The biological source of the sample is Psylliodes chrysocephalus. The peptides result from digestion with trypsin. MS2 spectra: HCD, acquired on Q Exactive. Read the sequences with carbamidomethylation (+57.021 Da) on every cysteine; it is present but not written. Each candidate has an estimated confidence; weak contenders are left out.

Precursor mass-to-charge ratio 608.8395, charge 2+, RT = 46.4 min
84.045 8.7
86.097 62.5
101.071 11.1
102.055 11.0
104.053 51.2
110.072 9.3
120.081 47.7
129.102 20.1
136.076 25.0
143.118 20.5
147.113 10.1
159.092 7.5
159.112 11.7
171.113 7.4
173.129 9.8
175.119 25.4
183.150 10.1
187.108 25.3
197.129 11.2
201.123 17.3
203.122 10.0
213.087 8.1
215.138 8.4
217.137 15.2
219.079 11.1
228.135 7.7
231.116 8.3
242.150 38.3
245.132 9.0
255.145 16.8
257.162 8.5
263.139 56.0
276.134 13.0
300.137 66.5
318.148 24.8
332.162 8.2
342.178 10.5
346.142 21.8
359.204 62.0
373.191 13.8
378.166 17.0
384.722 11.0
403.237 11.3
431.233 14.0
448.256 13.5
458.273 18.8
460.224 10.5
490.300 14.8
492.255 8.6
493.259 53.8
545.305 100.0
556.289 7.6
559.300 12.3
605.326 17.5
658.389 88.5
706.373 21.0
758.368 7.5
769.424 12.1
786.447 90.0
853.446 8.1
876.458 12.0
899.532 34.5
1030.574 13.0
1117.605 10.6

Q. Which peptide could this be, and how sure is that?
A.
- VSMLQISVPSR (high)

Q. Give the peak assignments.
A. {"84.045": "Imm-Q-NH3", "86.097": "Imm-L/I", "101.071": "Imm-Q", "104.053": "Imm-M", "159.112": "a2", "173.129": "internal IS-CO", "175.119": "y1", "187.108": "b2", "197.129": "internal VP", "201.123": "internal IS", "217.137": "internal ML-CO", "219.079": "internal SM", "242.150": "internal LQ", "245.132": "internal ML", "300.137": "b3-H2O", "318.148": "b3", "332.162": "internal SML", "342.178": "y3-NH3", "359.204": "y3", "373.191": "internal MLQ", "384.722": "y7-H2O²⁺", "403.237": "a4", "431.233": "b4", "458.273": "y4", "460.224": "internal SMLQ", "545.305": "y5", "658.389": "y6", "769.424": "y7-NH3", "786.447": "y7", "899.532": "y8", "1030.574": "y9", "1117.605": "y10"}

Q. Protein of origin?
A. Uncharacterized protein (PSYICH_LOCUS5004, A0A9P0CNE0), residues 392 to 402.

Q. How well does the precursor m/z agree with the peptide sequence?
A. The expected m/z is 608.8395, making the error -0.1 ppm.